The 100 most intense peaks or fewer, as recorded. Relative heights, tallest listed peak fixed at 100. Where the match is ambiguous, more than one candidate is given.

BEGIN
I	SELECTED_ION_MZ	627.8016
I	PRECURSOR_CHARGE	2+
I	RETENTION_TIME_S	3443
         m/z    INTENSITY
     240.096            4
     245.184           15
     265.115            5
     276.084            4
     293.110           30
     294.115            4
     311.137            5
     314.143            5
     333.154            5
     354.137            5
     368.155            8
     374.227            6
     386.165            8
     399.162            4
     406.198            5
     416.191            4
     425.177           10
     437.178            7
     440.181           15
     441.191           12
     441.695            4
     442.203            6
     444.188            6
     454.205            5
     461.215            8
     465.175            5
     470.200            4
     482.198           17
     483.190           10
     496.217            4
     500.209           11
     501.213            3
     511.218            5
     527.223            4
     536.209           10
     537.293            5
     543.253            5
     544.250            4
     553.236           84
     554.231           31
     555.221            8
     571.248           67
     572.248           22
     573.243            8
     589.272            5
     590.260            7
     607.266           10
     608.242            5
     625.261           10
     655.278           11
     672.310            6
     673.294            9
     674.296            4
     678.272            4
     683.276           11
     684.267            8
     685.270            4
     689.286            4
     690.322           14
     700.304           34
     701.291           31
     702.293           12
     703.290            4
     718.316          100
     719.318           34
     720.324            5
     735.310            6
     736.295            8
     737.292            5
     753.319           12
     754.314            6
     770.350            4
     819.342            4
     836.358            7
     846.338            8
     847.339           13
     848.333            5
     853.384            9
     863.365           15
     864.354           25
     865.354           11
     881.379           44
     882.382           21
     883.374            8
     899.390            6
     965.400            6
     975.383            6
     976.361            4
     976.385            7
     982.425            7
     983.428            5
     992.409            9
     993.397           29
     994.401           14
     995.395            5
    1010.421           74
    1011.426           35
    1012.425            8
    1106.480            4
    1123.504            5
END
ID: EQQNAFYEIL (0.90); QEQNAFYEIL (0.05)
The peaks leave doubt about the order of one residue pair.
Modifications: none
Chemical formula: C57H83N13O19
Monoisotopic mass: 1253.5928 Da
Error: -3.3 ppm
Backbone bonds with an ion: 7 of 9
Protein match: Immunoglobulin G-binding protein A (spa, P38507)
Explained peaks under the best match:
b2-H2O 240.096
y2 245.184
int YE 293.110
int YE 13C 294.115
int FY 311.137
int QNA 314.143
int NAF 333.154
b3-H2O 368.155
y3 374.227
b3 386.165
int YEI 406.198
int FYE 440.181
int QQNA 442.203
int QNAF 461.215
b4-H2O 482.198
b4-NH3 483.190
int NAFY 496.217
b4 500.209
b4 13C 501.213
int AFYE 511.218
y4 537.293
a5 543.253
b5-H2O 553.236
b5 571.248
b5 13C 572.248
a6 690.322
b6-H2O 700.304
b6-NH3 701.291
b6-NH3 13C 702.293
b6-NH3 13C2 703.290
b6 718.316
b6 13C 719.318
b6 13C2 720.324
a7 853.384
b7-H2O 863.365
b7-NH3 864.354
b7-NH3 13C 865.354
b7 881.379
b7 13C 882.382
a8 982.425
a8 13C 983.428
b8-H2O 992.409
b8-NH3 993.397
b8-NH3 13C 994.401
b8 1010.421
b8 13C 1011.426
b8 13C2 1012.425
b9-NH3 1106.480
b9 1123.504

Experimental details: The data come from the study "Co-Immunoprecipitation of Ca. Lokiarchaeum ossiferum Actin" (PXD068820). Origin (species): Candidatus Lokiarchaeum ossiferum. Conditions of this sample: material: formaldehyde-crosslinked cell lysate; treatment: anti-Lokiactin antibody pull-down; extract: immunoprecipitation, on-bead digest. Peptides were generated by digestion with trypsin. Mass spectrometer used: timsTOF HT.